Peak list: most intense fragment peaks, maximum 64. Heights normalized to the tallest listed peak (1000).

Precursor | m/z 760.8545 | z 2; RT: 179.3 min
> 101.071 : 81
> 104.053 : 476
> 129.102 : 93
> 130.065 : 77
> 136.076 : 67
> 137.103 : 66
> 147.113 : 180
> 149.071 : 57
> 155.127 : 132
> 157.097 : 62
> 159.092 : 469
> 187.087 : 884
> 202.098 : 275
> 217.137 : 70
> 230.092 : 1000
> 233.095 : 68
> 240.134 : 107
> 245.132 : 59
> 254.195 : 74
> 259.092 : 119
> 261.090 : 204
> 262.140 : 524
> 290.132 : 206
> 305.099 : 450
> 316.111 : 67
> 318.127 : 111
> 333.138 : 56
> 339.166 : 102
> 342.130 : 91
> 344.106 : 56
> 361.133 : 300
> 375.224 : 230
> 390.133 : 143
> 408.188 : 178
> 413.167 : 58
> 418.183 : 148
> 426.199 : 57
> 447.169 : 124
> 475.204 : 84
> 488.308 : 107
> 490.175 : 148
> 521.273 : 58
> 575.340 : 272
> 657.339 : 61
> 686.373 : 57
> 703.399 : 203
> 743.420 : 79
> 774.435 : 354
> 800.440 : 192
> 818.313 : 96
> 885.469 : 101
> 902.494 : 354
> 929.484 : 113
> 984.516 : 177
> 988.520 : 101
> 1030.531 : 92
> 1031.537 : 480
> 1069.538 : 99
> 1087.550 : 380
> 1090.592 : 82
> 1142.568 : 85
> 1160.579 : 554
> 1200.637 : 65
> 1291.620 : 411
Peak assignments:
y1	147.113
y2	262.140
y3	375.224
y4	488.308
y5	575.340
y6	703.399
y7	774.435
y8	902.494
y9	1031.537
y10	1160.579
y11	1291.620
b1	230.092
b2	361.133
b3	490.175
b6	818.313
y1-H2O	129.102
y6-NH3	686.373
y8-NH3	885.469
y10-H2O	1142.568
a1	202.098
a2	333.138
int ME-CO	233.095
int EE	259.092
int ME	261.090
int MEE	390.133
imm. Q	101.071
imm. M	104.053
imm. W	159.092
Best match: [Carbamyl]-WMEEQAQSLIDK - high
Theoretical neutral mass: 1519.6977 Da
Precursor mass error: -2.1 ppm
Cleavages seen: 11 of 11
Residues the ladder does not order: none

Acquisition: The sample under study is from Homo sapiens. Sample conditions: material: cells; strain: 143B.TK- and its rho0 derivative (mixed); method: SILAC labelling, Q Exactive; silac mix: rho0 cells versus parental 143B.TK- cells. Protease: trypsin. The method of fragmentation was HCD.